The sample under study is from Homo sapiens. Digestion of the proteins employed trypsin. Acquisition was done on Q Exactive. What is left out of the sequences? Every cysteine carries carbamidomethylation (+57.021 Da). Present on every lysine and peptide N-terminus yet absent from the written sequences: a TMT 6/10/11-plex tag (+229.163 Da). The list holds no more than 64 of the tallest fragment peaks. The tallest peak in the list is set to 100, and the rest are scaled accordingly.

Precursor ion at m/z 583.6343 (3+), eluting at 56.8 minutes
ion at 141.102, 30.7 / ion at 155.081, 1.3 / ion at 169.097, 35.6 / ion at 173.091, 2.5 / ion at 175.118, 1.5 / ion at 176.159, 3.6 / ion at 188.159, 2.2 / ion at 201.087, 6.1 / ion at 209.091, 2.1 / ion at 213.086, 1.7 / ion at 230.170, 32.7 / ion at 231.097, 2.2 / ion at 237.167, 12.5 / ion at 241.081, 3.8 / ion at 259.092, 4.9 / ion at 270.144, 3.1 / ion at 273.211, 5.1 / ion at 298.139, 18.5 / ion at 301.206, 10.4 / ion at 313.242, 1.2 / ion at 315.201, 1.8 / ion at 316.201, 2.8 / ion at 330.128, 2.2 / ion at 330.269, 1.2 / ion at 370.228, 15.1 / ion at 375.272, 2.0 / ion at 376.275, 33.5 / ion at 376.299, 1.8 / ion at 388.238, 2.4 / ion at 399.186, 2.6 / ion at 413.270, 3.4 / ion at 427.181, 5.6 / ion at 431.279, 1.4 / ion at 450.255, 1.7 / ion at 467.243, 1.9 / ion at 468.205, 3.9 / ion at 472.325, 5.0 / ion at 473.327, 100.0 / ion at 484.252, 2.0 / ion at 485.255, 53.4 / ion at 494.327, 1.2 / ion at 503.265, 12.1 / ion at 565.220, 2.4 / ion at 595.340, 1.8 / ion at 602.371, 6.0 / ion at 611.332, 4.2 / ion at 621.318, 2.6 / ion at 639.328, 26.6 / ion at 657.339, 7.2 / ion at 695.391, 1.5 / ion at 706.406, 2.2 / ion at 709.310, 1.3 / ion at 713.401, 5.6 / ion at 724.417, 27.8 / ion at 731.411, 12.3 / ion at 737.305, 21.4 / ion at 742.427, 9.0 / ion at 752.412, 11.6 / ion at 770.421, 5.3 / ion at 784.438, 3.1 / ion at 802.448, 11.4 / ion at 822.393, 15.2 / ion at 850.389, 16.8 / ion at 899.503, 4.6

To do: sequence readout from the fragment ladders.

Neutral precursor mass: 1747.881 Da, from m/z 583.6343 at charge 3+.

y ladder as read from the C-terminus, with water plus a proton (19.018) as the base:
y1 376.275: +357.257 = K(+229.16)
y2 473.327: +97.052 = P
y3 602.371: +129.044 = E
y4 731.411: +129.040 = E
y5 802.448: +71.037 = A
y6 899.503: +97.055 = P
Going from the last y ion to the whole peptide (MH+): 849.39 = an unread stretch

The b series is read from the N-terminus and starts from a proton (1.007):
b1 301.206: +300.199 = A with the terminal +229.16
b2 468.205: +166.999 = S(+79.97)
b 737.305: +269.100 = an unread stretch
b 850.389: +113.084 = L/I

The steps fix AS(+79.97)[gap 269.100]LPAEEPK, where a mass stands for residues that they leave open. Mass does not tell L from I, so L stands for either.

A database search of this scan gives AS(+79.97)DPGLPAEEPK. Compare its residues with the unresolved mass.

The gap of 269.100 is DPG, calculated 269.101.
Its calculated mass is 1747.880 Da, and the precursor gives 1747.881.

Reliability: 99%
Fragment annotation: [(376.275, "y1"), (473.327, "y2"), (237.167, "y2++"), (602.371, "y3"), (731.411, "y4"), (802.448, "y5"), (899.503, "y6"), (450.255, "y6++"), (301.206, "b1"), (468.205, "b2"), (737.305, "b5"), (850.389, "b6"), (713.401, "y4-H2O"), (784.438, "y5-H2O"), (370.228, "b2-H3PO4"), (485.255, "b3-H3PO4"), (565.220, "b3-H2O"), (639.328, "b5-H3PO4"), (752.412, "b6-H3PO4"), (273.211, "a1"), (709.310, "a5"), (822.393, "a6"), (141.102, "internal-PA-CO"), (155.081, "internal-PG"), (169.097, "internal-PA"), (173.091, "internal-AE-CO"), (201.087, "internal-AE"), (213.086, "internal-DP"), (231.097, "internal-EE-CO"), (241.081, "internal-EE-H2O"), (259.092, "internal-EE"), (298.139, "internal-PAE"), (330.128, "internal-AEE"), (427.181, "internal-PAEE"), (230.170, "intact tag")]